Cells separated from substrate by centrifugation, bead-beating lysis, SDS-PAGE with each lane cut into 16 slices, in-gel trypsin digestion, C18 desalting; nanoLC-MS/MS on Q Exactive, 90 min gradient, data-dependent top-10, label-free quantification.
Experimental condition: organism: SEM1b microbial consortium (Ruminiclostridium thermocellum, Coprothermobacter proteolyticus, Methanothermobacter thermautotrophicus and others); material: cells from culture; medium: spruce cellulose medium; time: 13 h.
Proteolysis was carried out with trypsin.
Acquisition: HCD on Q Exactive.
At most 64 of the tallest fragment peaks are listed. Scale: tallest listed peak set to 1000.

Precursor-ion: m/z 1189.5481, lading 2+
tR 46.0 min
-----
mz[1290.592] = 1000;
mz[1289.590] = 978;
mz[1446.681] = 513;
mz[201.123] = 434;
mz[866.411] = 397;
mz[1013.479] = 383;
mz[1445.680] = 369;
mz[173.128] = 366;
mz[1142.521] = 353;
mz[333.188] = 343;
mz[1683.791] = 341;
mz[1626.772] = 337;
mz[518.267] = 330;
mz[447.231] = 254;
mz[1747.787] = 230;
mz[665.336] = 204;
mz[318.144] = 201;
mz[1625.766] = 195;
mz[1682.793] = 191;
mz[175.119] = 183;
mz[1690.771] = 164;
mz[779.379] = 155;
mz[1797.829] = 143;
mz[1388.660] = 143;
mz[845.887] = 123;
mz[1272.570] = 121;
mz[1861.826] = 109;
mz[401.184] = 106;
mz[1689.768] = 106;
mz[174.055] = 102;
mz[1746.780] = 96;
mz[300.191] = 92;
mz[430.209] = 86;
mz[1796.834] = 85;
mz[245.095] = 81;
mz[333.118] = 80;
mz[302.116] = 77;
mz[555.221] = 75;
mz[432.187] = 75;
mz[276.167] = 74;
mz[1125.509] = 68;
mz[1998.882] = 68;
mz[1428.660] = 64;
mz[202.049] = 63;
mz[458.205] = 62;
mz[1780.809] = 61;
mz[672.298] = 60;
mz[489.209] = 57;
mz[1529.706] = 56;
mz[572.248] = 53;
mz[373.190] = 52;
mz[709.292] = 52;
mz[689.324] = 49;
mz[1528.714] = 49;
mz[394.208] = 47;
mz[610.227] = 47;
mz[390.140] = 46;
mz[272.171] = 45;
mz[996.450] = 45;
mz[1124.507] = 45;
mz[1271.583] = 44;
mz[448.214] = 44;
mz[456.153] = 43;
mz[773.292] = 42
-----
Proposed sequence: TVVW[+31.9898]NGPM[+15.9949]GVFEFSNFANGTR
ID confidence: 0.85
Lower-ranked matches: -
Chemical formula: C106H152N28O33S
Share of listed intensity explained: 84%
From protein: Phosphoglycerate kinase (pgk, A3DBQ0)
Residues: 316-336
Species: Acetivibrio thermocellus
Precursor neutral mass: 2377.082 Da
Residues whose order the peaks leave open: T1-V2, W4-N5, P7-M8, F16-A17
Peak identities:
* 1290.59 = y11 M+1
* 1289.59 = y11
* 1446.68 = y13 M+1
* 201.12 = b2
* 866.41 = y8
* 1013.48 = y9
* 1445.68 = y13
* 173.13 = a2
* 1142.52 = y10
* 333.19 = y3
* 1683.79 = y16-CH4SO M+1
* 1626.77 = y15-CH4SO M+1
* 447.23 = y4
* 665.34 = y6
* 318.14 = int(VW[+31.9898])
* 1625.77 = y15-CH4SO
* 1682.79 = y16-CH4SO
* 175.12 = y1
* 1690.77 = y15 M+1
* 779.38 = y7
* 1797.83 = y17-CH4SO M+1
* 1388.66 = y12
* 1272.57 = y11-NH3
* 401.18 = int(PM[+15.9949]GV)
* 1689.77 = y15
* 1746.78 = y16
* 300.19 = b3
* 430.21 = y4-NH3
* 1796.83 = y17-CH4SO
* 245.10 = int(PM[+15.9949])
* 333.12 = int(W[+31.9898]N)
* 302.12 = int(GPM[+15.9949])
* 432.19 = int(VW[+31.9898]N)
* 276.17 = y2
* 1428.66 = y13-NH3
* 672.30 = b6-NH3
* 489.21 = int(VW[+31.9898]NG)
* 1529.71 = y14-CH4SO M+1
* 689.32 = b6
* 1528.71 = y14-CH4SO
* 390.14 = int(W[+31.9898]NG)
* 996.45 = y9-NH3
* 1124.51 = y10-H2O
* 1271.58 = y11-H2O